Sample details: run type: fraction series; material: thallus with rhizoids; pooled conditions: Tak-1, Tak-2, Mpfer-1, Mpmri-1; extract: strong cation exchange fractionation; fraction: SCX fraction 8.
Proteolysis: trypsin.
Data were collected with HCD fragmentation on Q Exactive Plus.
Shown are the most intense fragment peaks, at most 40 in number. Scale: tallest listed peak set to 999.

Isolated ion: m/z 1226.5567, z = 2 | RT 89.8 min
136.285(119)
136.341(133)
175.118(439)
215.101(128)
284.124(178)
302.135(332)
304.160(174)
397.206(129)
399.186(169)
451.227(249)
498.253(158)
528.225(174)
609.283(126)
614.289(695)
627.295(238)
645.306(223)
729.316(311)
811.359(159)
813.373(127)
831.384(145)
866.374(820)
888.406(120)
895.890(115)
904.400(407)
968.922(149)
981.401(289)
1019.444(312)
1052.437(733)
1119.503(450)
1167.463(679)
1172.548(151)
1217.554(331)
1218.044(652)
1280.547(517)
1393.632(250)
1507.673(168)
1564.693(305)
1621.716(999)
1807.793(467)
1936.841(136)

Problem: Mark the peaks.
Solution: 175.118 y1; 304.160 y2; 451.227 y3; 614.289 y4; 729.316 y5; 866.374 y6; 981.401 y7; 1052.437 y8; 1167.463 y9; 1280.547 y10; 1393.632 y11; 1507.673 y12; 1564.693 y13; 1621.716 y14; 811.359 y14++; 1807.793 y15; 904.400 y15++; 1936.841 y16; 968.922 y16++; 1019.444 y17++; 1119.503 y19++; 215.101 b2; 302.135 b3; 645.306 b6; 831.384 b7; 888.406 b8; 1172.548 b11; 895.890 y15-NH3++; 284.124 b3-H2O; 397.206 b4-H2O; 498.253 b5-H2O; 627.295 b6-H2O; 813.373 b7-H2O; 1217.554 parent-H2O++; 1218.044 parent-NH3++

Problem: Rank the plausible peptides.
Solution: {"VDSLTEWGGNLLDADHDYFER": 0.99}

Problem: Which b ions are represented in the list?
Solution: b2, b3, b6, b7, b8 and b11.

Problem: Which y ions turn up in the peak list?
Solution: y1, y2, y3, y4, y5, y6, y7, y8, y9, y10, y11, y12, y13, y14, y15, y16, y17 and y19.